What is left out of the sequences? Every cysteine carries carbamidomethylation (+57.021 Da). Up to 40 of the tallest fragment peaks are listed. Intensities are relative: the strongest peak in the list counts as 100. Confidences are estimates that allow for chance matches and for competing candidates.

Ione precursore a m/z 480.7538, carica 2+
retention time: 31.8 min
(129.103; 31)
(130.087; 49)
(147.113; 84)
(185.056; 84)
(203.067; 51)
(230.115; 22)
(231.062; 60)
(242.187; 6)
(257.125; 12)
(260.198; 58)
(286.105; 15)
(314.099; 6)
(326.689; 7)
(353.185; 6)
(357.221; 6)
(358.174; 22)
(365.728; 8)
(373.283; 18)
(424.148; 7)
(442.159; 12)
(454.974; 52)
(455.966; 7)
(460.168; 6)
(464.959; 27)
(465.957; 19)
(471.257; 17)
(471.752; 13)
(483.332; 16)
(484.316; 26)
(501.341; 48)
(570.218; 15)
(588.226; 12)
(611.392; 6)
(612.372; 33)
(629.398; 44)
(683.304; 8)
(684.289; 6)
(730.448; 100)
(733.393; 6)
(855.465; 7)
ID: DDTQQILK
P(correct): 99%
Chemical formula: C40H69N11O16; Calculated mass: 959.4924 Da; Cleavages seen: 6 of 7; Source protein: N-myc-interactor (NMI, Q13287); Organism: Homo sapiens; Observed mass: 959.493 Da
Matched peaks:
- 147.113: y1
- 260.198: y2
- 373.283: y3
- 501.341: y4
- 629.398: y5
- 730.448: y6
- 365.728: y6(2+)
- 231.062: b2
- 460.168: b4
- 588.226: b5
- 129.103: y1-H2O
- 130.087: y1-NH3
- 242.187: y2-H2O
- 483.332: y4-H2O
- 484.316: y4-NH3
- 612.372: y5-NH3
- 314.099: b3-H2O
- 442.159: b4-H2O
- 570.218: b5-H2O
- 683.304: b6-H2O
- 684.289: b6-NH3
- 203.067: a2
- 471.752: prec-H2O(2+)
- 230.115: int(TQ)
- 257.125: int(QQ)
- 358.174: int(TQQ)
- 471.257: int(TQQI)

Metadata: Organism of origin: Homo sapiens. The protein sample was treated with trypsin for digestion. Fragmentation was done with HCD.